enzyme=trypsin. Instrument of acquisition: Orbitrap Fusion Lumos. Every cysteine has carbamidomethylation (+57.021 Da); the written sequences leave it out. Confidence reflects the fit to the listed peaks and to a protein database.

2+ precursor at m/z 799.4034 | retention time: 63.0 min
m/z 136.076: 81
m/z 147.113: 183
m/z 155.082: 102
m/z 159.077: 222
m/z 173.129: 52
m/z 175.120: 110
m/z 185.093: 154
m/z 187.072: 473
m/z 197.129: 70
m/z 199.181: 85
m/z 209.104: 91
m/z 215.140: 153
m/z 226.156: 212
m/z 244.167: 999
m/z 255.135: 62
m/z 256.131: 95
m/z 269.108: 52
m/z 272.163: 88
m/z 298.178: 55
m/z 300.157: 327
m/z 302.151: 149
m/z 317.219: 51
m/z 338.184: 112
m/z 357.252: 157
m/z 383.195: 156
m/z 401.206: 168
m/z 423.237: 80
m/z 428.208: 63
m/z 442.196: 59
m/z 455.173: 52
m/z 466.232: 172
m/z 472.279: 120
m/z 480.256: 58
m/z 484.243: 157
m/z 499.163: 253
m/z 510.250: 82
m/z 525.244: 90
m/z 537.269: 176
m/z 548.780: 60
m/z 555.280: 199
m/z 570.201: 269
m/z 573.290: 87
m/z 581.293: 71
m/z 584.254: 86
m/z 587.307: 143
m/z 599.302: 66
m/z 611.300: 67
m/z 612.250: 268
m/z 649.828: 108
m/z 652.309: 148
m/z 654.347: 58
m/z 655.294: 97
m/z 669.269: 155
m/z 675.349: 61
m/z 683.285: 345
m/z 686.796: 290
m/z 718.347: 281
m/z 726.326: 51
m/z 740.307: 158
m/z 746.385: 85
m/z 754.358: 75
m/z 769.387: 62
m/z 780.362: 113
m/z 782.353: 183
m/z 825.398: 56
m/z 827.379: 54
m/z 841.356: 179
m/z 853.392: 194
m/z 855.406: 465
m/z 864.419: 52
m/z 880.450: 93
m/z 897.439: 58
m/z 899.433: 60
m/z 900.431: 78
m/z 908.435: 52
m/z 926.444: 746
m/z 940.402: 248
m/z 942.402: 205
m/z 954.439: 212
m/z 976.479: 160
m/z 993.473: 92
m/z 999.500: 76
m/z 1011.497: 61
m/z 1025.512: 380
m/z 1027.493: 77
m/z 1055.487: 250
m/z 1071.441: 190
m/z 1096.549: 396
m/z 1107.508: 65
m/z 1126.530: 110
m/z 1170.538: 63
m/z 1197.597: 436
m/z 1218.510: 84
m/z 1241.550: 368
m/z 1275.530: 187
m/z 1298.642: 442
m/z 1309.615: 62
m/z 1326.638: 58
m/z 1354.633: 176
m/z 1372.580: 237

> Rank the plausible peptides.
DALTTAVAHMDDLPK, probability 99%

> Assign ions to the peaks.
{"147.11": "y1", "244.17": "y2", "357.25": "y3", "472.28": "y4", "587.31": "y5", "718.35": "y6", "855.41": "y7", "428.21": "y7++", "926.44": "y8", "1025.51": "y9", "1096.55": "y10", "548.78": "y10++", "1197.60": "y11", "599.30": "y11++", "1298.64": "y12", "649.83": "y12++", "187.07": "b2", "300.16": "b3", "401.21": "b4", "573.29": "b6", "880.45": "b9", "1011.50": "b10", "1126.53": "b11", "1241.55": "b12", "1354.63": "b13", "226.16": "y2-H2O", "908.44": "y8-H2O", "383.20": "b4-H2O", "484.24": "b5-H2O", "555.28": "b6-H2O", "654.35": "b7-H2O", "159.08": "a2", "272.16": "a3", "1326.64": "a13", "197.13": "int LT-H2O", "209.10": "int AH", "215.14": "int LT", "269.11": "int HM", "455.17": "int AHMD", "499.16": "int HMDD"}

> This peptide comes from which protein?
Hemoglobin subunit alpha-1 (LOC113933387, A0A6J2EUE2), residues 65 to 79.

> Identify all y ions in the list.
y1, y2, y3, y4, y5, y6, y7, y8, y9, y10, y11 and y12.

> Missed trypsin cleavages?
Count: 0.

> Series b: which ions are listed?
b2, b3, b4, b6, b9, b10, b11, b12 and b13.